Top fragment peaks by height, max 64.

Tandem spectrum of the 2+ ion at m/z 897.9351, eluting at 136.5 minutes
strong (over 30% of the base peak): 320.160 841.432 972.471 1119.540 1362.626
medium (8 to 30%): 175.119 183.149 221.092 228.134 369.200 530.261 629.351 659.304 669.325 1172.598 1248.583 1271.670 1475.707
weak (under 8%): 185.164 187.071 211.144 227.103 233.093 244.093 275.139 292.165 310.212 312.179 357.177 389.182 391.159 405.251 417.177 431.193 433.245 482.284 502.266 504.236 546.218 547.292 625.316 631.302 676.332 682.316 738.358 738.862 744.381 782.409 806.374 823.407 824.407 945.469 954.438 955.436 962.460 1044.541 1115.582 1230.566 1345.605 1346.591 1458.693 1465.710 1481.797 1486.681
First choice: YGVLNEFMPDFLGHR - very strong, 99%
Precursor error: -0.2 ppm | Matched intensity: 76% | Bond coverage: 13 of 14 | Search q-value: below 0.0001 | Species: Aquifex aeolicus | Precursor neutral mass: 1793.856 Da | Order taken from the database: Y1-G2
Interpreted peaks: 175.119 y_1, 221.092 b_2, 228.134 internal-LN, 244.093 internal-NE, 292.165 a_3, 312.179 y_2, 320.160 b_3, 357.177 internal-LNE, 369.200 y_3, 391.159 internal-NEF, 405.251 a_4, 433.245 b_4, 482.284 y_4, 530.261 b_5-NH3, 547.292 b_5, 629.351 y_5, 659.304 b_6-NH3, 676.332 b_6, 738.358 y_12^2, 738.862 y_12^2+i, 744.381 y_6, 806.374 b_7-NH3, 824.407 y_7-NH3, 841.432 y_7, 954.438 b_8, 955.436 b_8+i, 972.471 y_8, 1119.540 y_9, 1230.566 y_10-H2O, 1248.583 y_10, 1345.605 y_11-NH3, 1362.626 y_11, 1458.693 y_12-NH3, 1475.707 y_12

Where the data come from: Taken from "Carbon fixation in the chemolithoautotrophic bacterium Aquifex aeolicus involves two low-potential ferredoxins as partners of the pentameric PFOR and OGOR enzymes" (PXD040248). The sample was taken from Aquifex aeolicus. Sample conditions: strain: VF5; material: cells; medium: SME mineral medium with thiosulfate under H2/CO2; time: late exponential phase; extract: total protein extract (5% SDS), S-Trap digestion. Digestion: trypsin. Fragmentation: HCD; instrument: Q Exactive.